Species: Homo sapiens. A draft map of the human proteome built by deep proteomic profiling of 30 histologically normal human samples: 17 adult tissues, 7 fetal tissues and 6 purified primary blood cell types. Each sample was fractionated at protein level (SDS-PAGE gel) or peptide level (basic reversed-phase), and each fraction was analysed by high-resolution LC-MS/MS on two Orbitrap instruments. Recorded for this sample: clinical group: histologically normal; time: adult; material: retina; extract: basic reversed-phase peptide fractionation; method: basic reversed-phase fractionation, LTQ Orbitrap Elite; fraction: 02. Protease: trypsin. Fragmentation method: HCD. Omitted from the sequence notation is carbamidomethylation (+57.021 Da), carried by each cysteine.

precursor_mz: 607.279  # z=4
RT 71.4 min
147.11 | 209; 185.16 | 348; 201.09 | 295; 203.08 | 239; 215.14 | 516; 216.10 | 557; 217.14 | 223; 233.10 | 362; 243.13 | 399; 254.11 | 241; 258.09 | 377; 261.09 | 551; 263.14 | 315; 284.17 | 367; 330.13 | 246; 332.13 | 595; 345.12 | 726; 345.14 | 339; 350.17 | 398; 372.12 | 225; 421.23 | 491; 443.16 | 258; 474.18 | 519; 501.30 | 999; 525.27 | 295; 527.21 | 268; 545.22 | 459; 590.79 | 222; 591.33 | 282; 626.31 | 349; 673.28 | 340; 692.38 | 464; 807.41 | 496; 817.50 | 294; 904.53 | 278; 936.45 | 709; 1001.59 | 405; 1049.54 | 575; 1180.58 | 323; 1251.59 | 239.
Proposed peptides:
* SQEEAQLEMEAMLEDTGLHHK	99%
Modifications: none; Formula: C100H160N28O38S2; Monoisotopic mass: 2425.0890 Da; Intensity explained: 66%; Measured neutral mass: 2425.087 Da; Residues whose order the peaks leave open: S1-Q2, L7-E10, G17-L18
Fragment annotation:
147.11 | 209 = y1; 185.16 | 348 = ?; 201.09 | 295 = int. EA; 203.08 | 239 = int. AM; 215.14 | 516 = int. LE-CO; 216.10 | 557 = b2; 217.14 | 223 = ?; 233.10 | 362 = int. EM-CO; 243.13 | 399 = int. LE; 254.11 | 241 = ?; 258.09 | 377 = ?; 261.09 | 551 = int. EM; 263.14 | 315 = ?; 284.17 | 367 = y2; 330.13 | 246 = int. EEA; 332.13 | 595 = int. MEA; 345.12 | 726 = ?; 345.14 | 339 = b3; 350.17 | 398 = ?; 372.12 | 225 = ?; 421.23 | 491 = y3; 443.16 | 258 = ?; 474.18 | 519 = b4; 501.30 | 999 = ?; 525.27 | 295 = y9^2+; 527.21 | 268 = b5-H2O; 545.22 | 459 = b5; 590.79 | 222 = y10^2+; 591.33 | 282 = y5; 626.31 | 349 = y11^2+; 673.28 | 340 = b6; 692.38 | 464 = y6; 807.41 | 496 = y7; 817.50 | 294 = ?; 904.53 | 278 = ?; 936.45 | 709 = y8; 1001.59 | 405 = ?; 1049.54 | 575 = y9; 1180.58 | 323 = y10; 1251.59 | 239 = ?.